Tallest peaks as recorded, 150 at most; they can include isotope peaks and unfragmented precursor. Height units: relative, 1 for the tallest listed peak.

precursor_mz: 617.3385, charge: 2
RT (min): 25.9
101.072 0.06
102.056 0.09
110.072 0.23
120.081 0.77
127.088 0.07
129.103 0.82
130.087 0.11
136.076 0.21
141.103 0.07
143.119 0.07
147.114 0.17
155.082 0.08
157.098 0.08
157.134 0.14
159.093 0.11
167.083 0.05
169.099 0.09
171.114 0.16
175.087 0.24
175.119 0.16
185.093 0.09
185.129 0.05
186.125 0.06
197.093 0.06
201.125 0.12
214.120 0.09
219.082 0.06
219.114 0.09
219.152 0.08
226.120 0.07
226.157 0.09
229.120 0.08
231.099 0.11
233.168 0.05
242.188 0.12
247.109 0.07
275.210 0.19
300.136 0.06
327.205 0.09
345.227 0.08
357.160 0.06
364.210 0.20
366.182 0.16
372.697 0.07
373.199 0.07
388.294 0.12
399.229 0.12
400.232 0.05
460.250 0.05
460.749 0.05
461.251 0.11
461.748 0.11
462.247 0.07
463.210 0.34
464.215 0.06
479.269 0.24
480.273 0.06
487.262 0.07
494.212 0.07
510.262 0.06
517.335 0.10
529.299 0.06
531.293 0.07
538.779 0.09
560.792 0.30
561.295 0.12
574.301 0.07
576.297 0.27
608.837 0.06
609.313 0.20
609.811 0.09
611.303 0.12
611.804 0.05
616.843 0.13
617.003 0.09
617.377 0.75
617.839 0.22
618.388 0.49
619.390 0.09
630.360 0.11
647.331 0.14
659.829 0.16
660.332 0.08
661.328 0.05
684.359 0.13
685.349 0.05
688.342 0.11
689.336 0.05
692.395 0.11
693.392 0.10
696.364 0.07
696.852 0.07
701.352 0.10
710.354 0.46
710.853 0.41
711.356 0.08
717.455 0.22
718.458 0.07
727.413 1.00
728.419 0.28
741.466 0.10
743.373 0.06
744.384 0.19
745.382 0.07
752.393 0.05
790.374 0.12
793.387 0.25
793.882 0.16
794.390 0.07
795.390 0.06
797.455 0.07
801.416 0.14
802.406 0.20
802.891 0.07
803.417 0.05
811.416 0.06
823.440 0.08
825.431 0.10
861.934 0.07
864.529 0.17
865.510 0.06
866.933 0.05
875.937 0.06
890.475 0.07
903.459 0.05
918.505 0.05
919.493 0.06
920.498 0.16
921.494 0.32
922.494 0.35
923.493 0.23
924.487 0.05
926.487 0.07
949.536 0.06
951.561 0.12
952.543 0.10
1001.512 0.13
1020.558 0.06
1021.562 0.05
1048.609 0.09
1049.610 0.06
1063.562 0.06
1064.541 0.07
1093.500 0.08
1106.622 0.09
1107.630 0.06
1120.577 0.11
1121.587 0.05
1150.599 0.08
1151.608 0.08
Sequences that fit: {"IFT[Dehydrated]YPVADAVR": "highly likely, 90%"}
Elemental formula: C59H88N14O15
Theoretical neutral mass: 1232.6554 Da
Precursor mass error: +5.7 ppm
Matched intensity: 19%
Bonds covered: 9 of 10
Protein: Nitrogen regulatory protein P-II (DEACI_2355, A0A8S0W3H4)
Order not shown by the fragments: A9-V10
Fragment annotation:
F immonium: 120.081
Y immonium: 136.076
y1: 175.119
a2: 233.168
y3: 345.227
y7^2: 364.210
y4: 460.250
y9^2: 487.262
y5: 531.293
y10^2: 560.792
y10^2 isotope: 561.295
y6: 630.360
y7: 727.413
y7 isotope: 728.419
y8: 890.475
y10: 1120.577
y10 isotope: 1121.587

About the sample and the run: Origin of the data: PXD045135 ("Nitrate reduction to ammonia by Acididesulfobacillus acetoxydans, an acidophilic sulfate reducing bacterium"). The sample derives from Acididesulfobacillus acetoxydans. Experimental condition: strain: DSM 29876; material: cells; medium: anoxic basal medium with glycerol and yeast extract; time: mid-exponential phase; treatment: nitrate as electron acceptor (20 mM nitrate). Enzyme: trypsin. Data were collected with HCD fragmentation on Orbitrap Exploris 480.